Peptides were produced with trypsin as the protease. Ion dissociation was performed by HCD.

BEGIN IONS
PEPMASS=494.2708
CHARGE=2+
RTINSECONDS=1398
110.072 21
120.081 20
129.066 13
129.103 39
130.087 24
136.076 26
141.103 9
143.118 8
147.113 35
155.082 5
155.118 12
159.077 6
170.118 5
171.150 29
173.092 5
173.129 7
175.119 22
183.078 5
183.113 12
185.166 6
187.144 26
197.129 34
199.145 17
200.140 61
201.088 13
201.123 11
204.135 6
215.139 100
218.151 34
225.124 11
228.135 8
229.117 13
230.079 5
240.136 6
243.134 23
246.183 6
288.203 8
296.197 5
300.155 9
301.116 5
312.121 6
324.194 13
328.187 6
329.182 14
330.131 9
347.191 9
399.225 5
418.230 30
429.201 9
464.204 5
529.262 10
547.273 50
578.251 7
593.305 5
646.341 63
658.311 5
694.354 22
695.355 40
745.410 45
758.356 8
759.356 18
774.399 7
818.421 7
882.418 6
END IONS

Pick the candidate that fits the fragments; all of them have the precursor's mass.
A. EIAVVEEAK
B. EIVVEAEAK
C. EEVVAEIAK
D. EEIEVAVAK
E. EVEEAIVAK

B (EIVVEAEAK).

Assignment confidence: firm
Matched peaks:
ion	m/z
y1-H2O	129.103
y1-NH3	130.087
y1	147.113
internal VV-CO	171.150
internal EA-CO	173.092
internal EA-H2O	183.078
internal VV	199.145
y2-H2O	200.140
internal EA	201.088
y2-NH3	201.123
a2	215.139
y2	218.151
b2-H2O	225.124
internal VE	229.117
b2	243.134
internal VEA	300.155
internal EAE-H2O	312.121
b3-H2O	324.194
internal VVE	328.187
y3-H2O	329.182
internal EAE	330.131
y3	347.191
internal VVEA	399.225
y4	418.230
internal VEAE	429.201
y5-H2O	529.262
y5	547.273
y6	646.341
y7	745.410